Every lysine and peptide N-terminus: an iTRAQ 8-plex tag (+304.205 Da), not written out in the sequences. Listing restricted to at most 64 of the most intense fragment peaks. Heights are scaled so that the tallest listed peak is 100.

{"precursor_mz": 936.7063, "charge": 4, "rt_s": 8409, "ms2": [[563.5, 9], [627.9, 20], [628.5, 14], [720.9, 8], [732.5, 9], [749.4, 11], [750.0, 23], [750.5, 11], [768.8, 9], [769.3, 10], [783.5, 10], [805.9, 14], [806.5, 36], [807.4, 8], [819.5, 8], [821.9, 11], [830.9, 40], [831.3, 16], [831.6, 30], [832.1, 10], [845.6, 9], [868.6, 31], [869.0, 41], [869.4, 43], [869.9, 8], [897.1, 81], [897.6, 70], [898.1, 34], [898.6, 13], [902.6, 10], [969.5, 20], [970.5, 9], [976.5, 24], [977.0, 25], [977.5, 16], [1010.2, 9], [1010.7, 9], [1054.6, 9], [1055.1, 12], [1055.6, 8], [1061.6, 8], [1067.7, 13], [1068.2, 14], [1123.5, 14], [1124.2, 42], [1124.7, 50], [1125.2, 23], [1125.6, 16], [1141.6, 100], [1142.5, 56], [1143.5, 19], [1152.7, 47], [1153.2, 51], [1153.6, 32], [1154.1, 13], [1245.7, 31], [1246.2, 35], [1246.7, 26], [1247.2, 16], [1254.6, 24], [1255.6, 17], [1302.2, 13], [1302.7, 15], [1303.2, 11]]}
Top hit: GSLVALGFSDGQEARPEDIGWLN[Deamidated]GYNETTGER
Estimated probability: 0.85
Could also be: GSLVALGFSDGQEARPEDIGWLNGYN[Deamidated]ETTGER (0.05)
Modified residues: deamidation on N23 | Molecular formula: C155[13C]7H247N44[15N]O57 | Mass error: -1.5 ppm | Explained intensity: 42% | Bond coverage: 14 of 31 | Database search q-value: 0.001 | Precursor neutral mass: 3742.796 Da
Peaks accounted for for the leading candidate: 563.5 = y5; 627.9 = y11²⁺; 732.5 = b5; 749.4 = y13²⁺; 806.5 = y7; 807.4 = y7 M+1; 845.6 = b6; 897.1 = b15²⁺; 902.6 = b7; 969.5 = y8; 970.5 = y8 M+1; 976.5 = y17²⁺; 1010.2 = b17²⁺; 1054.6 = y18²⁺; 1067.7 = b18²⁺; 1123.5 = y10-H2O; 1124.2 = b19²⁺; 1141.6 = y10; 1142.5 = y10 M+1; 1152.7 = b20²⁺; 1245.7 = b21²⁺; 1254.6 = y11; 1255.6 = y11 M+1; 1302.2 = b22²⁺

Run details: The sample is from Mus musculus. The sample: strain: Ht22; material: cells; extract: PI3K p85 immunoprecipitate; mixed channels: astrocyte conditioned media x3, cell-free media x3, blocking-peptide negative control. The protease here was trypsin. The fragmentation method was CID, and the measurements were made on Orbitrap Fusion. Fragment masses are of low resolution, good to about 0.5 m/z.